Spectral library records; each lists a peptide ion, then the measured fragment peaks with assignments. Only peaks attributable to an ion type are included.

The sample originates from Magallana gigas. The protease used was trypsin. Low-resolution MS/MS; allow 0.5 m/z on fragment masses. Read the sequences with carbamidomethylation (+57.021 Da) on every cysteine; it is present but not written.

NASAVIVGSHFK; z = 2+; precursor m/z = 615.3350
326.27 [7] <b4-H2O>
426.31 [7] <b5-NH3>
443.28 [11] <b5>
518.29 [9] <y4>
523.01 [22] <y10++>
556.33 [8] <b6>
575.35 [30] <y5>
576.35 [7] <y5 M+1>
606.51 [100] <precursor-H2O++>
674.41 [25] <y6>
675.42 [8] <y6 M+1>
787.49 [38] <y7>
788.48 [14] <y7 M+1>
886.56 [18] <y8>
887.54 [7] <y8 M+1>
957.54 [11] <y9>
958.58 [5] <y9 M+1>
1044.57 [9] <y10>
1083.52 [7] <b11>
Est. probability: 99%